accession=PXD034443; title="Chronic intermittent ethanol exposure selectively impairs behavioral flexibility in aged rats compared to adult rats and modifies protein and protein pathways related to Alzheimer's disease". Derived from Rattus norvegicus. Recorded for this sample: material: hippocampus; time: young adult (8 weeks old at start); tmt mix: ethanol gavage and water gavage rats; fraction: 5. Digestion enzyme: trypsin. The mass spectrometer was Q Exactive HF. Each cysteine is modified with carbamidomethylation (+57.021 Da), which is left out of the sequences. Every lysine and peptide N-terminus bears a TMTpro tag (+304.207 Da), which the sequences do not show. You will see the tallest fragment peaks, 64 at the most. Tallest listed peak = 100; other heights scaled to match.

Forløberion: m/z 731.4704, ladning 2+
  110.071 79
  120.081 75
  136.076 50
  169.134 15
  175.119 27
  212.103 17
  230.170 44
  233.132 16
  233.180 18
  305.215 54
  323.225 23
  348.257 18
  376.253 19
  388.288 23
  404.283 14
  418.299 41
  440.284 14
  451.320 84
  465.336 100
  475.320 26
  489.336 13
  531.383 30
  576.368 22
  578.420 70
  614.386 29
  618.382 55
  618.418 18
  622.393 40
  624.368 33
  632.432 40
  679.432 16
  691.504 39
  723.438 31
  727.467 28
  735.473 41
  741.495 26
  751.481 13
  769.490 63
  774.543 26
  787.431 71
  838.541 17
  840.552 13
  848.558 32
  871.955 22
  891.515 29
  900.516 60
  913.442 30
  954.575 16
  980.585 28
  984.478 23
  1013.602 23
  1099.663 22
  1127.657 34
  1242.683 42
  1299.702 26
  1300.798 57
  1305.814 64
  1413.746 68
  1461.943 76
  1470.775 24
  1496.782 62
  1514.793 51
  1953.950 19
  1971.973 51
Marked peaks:
451.320  y1 +K
614.386  y2 +Y
727.467  y3 +L
840.552  y4 +I
475.320  b2 +GL
622.393  b3 +F
735.473  b4 +I
848.558  b5 +L
1461.943  p
120.081  imm F
136.076  imm Y
305.215  intact tag
Peptide: GLFILYK
Assignment confidence: tentative, 50%
Not ruled out: GIFLLYK - tentative, 50%
Mass alone cannot separate the I and L versions.